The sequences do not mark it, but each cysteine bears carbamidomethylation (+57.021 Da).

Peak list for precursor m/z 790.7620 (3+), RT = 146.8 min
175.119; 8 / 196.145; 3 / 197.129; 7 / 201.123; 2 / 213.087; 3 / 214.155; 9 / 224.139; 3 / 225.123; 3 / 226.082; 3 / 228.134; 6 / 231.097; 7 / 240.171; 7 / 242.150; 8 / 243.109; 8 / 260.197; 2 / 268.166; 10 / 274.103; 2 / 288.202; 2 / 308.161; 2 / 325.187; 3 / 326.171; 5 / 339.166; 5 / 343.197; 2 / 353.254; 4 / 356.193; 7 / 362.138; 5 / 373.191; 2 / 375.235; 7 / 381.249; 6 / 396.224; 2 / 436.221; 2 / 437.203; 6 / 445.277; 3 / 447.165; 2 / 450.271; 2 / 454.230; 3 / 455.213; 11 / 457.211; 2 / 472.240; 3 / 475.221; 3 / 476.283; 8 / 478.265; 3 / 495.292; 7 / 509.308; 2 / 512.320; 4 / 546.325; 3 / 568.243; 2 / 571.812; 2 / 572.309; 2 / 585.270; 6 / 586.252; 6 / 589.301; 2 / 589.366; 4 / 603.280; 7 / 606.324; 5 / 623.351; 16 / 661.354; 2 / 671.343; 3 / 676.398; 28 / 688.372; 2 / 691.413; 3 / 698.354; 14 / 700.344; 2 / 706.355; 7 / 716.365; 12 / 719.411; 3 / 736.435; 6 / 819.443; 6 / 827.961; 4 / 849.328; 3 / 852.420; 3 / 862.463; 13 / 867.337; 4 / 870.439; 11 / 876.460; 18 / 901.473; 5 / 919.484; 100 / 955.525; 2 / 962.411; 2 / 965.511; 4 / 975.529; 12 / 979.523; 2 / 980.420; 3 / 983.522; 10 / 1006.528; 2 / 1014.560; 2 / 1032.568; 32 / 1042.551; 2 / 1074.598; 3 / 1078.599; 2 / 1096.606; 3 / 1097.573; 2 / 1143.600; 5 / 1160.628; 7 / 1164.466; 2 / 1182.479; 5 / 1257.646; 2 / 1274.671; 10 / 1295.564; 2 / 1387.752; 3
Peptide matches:
1. QLTEMLPGILNQLGADSLTSLR (99%)
Intensity explained: 74%; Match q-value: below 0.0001; Precursor neutral mass: 2369.264 Da; Residues whose order the peaks leave open: Q1-L2, P7-G8, A15-D16
Ion assignments: y(1) = 175.119, y(2) = 288.202, y(3) = 375.235, y(4) = 476.283, y(5) = 589.366, y(6) = 676.398, y(8) = 862.463, y(9) = 919.484, y(10) = 1032.568, y(11) = 1160.628, y(12) = 1274.671, y(13) = 1387.752, y(16) 2+ = 827.961, b(2) = 242.150, b(3) = 343.197, b(4) = 472.240, b(5) = 603.280, b(6) = 716.365, b(8) = 870.439, b(9) = 983.522, b(10) = 1096.606, y(9)-H2O = 901.473, y(11)-NH3 = 1143.600, y(11)-H2O 2+ = 571.812, y(11)-NH3 2+ = 572.309, y(12)-NH3 = 1257.646, y(16)-NH3 2+ = 819.443, b(2)-H2O = 224.139, b(2)-NH3 = 225.123, b(3)-H2O = 325.187, b(3)-NH3 = 326.171, b(4)-H2O = 454.230, b(4)-NH3 = 455.213, b(5)-H2O = 585.270, b(5)-NH3 = 586.252, b(6)-H2O = 698.354, b(8)-H2O = 852.420, b(9)-H2O = 965.511, b(10)-H2O = 1078.599, a(2) = 214.155, a(6) = 688.372, a(9) = 955.525, internal SL = 201.123, internal TE-H2O = 213.087, internal LN = 228.134, internal TE = 231.097, internal NQ = 243.109, internal LPG = 268.166, internal ADS = 274.103, internal LNQ = 356.193, internal TEM = 362.138, internal LPGI = 381.249, internal LTEM = 475.221, internal PGILN = 495.292, internal PGILNQ = 623.351

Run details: The sample was prepared from Dicentrarchus labrax. Liver protein extracted in urea/thiourea/CHAPS, 2-D cleanup, SP3 preparation, Trypsin/LysC digestion; nanoLC on 50 cm C18 EASY-Spray column coupled to Q Exactive, positive DDA top-10 HCD; TOP3 precursor-intensity label-free quantification. Sample conditions: material: liver; time: 85 days of feeding. Digestion enzyme: trypsin. Instrument of acquisition: Q Exactive.